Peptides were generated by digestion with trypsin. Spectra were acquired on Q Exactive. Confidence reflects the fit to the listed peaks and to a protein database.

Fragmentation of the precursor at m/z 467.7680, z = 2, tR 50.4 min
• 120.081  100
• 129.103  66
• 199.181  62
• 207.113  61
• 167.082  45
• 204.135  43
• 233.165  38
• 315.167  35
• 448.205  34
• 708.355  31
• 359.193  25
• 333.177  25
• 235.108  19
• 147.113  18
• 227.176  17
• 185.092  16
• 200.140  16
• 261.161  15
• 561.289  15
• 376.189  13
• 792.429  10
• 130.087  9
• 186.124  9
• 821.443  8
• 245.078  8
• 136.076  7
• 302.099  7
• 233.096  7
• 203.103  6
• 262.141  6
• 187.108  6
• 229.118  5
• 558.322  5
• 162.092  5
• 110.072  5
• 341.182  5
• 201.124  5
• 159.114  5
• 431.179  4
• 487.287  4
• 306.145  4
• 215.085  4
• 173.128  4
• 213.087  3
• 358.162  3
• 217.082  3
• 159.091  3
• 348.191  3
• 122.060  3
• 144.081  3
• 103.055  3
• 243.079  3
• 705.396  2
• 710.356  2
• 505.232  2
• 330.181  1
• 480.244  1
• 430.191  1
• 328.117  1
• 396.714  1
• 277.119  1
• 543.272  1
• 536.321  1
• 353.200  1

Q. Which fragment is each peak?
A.
147.11 y1
204.14 y2
333.18 y3
448.21 y4
561.29 y5
708.36 y6
821.44 y7
227.18 b2
129.10 y1-H2O
130.09 y1-NH3
186.12 y2-H2O
187.11 y2-NH3
315.17 y3-H2O
430.19 y4-H2O
431.18 y4-NH3
199.18 a2
201.12 internal-ID-CO
217.08 internal-DE-CO
229.12 internal-ID
233.17 internal-LF-CO
245.08 internal-DE
261.16 internal-LF
302.10 internal-DEG
358.16 internal-IDE
376.19 internal-FID
505.23 internal-FIDE
120.08 F immonium

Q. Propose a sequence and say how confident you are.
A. ILFIDEGK (prob. 99%)
Probably co-isolated: EMSFISFAKPDK, charge 3, m/z 467.24; its peaks: y2 262.14, y3 359.19, y4 487.29, y6 705.40, y7 792.43